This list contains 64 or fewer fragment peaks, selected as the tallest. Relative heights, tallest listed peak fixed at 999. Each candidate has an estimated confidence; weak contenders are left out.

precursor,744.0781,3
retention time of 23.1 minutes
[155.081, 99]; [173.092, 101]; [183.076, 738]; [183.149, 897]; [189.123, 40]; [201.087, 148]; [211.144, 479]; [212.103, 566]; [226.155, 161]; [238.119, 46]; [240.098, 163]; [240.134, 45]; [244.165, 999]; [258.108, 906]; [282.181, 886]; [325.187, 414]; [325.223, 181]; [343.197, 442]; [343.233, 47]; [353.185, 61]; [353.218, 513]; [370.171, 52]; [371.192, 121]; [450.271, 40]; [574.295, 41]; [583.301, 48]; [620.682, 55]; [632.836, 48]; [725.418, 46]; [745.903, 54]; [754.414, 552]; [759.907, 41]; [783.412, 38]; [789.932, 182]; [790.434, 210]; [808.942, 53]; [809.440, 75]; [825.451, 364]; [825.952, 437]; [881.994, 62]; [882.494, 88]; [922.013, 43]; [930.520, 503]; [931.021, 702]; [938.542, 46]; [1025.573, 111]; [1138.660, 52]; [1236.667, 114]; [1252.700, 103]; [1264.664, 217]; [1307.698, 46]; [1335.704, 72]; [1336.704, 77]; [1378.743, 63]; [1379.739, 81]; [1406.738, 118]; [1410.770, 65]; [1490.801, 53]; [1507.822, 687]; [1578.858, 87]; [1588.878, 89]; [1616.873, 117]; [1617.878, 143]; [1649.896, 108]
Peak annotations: y2 +PK 244.165, y3 +V 343.233, y7 725.418, y9 +GR 938.542, y10 +S 1025.573, y11 +L 1138.660, y12 +N 1252.700, y14 +SA 1410.770, y15 +P 1507.822, y15²⁺ 754.414, y16 +A 1578.858, y16²⁺ 789.932, y17 +A 1649.896, y17²⁺ 825.451, y18²⁺ +I 881.994, y19²⁺ +P 930.520, b2 +EA 201.087, b3 +G 258.108, b4 +I 371.192, y2-H2O 226.155, y3-H2O 325.223, y15-NH3 1490.801, y15-NH3²⁺ 745.903, y19-NH3²⁺ 922.013, b2-H2O 183.076, b3-H2O 240.098, b4-H2O 353.185, a2 173.092, a4 343.197, int. IP-CO 183.149, int. IP 211.144, int. AAP 240.134, int. PIA 282.181, int. PIAA 353.218, int. PSAN 370.171, int. PIAAP 450.271, y16²⁺ isotope 790.434, y17²⁺ isotope 825.952, y18²⁺ isotope 882.494, y19²⁺ isotope 931.021
Suggested sequence: EAGIPIAAPSANLSGRPSPTVPK, probability 99%
Mods: none
Chemical formula: C98H164N28O31
Mass error: +0.3 ppm
Bond coverage: 15 of 22
Source protein: Threonylcarbamoyl-AMP synthase (Cthe_2595, A3DIL6)
Order not fixed by the main ion series: E1-A2, S10-A11, G15-R16, P17-T20, P22-K23

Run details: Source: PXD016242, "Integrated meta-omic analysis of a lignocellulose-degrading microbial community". Enzymatic digestion was performed using trypsin. Acquisition: HCD on Q Exactive.